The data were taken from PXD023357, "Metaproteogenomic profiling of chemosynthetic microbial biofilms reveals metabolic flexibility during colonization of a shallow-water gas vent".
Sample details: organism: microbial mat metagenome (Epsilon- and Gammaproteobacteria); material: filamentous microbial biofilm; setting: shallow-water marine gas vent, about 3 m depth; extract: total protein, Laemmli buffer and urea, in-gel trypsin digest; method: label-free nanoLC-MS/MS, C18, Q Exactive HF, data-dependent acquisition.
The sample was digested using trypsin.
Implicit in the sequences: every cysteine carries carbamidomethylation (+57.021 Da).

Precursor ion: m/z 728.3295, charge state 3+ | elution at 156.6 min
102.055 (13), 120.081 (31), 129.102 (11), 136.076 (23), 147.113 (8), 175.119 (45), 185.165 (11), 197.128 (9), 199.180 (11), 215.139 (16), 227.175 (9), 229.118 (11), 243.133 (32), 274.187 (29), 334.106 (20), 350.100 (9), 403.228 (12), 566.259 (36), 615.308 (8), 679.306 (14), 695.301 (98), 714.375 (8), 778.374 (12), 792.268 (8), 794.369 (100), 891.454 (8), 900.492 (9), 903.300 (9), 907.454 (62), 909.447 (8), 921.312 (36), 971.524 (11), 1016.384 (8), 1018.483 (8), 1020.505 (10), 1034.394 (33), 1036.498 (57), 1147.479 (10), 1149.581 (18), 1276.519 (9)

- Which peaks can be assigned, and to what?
  y1 +R	175.119
y2 +V	274.187
y3 +E	403.228
y4 +M[Dioxidation]	566.259
y5 +E	695.301
y6 +V	794.369
y7 +L	907.454
y8 +E	1036.498
y9 +L	1149.581
b3 +ADM[Oxidation]	334.106
b7	792.268
b8 +E	921.312
b9 +L	1034.394
b10 +L	1147.479
b11 +E	1276.519
y8-H2O	1018.483
b8-H2O	903.300
b9-H2O	1016.384
int. LL-CO	199.180
int. EL-CO	215.139
int. LL	227.175
int. VE	229.118
int. EL	243.133
imm. E	102.055

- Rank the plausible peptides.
  1. ADM[Oxidation]VDDEELLELVEM[Dioxidation]EVR (0.90)

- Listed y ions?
  y1, y2, y3, y4, y5, y6, y7, y8 and y9.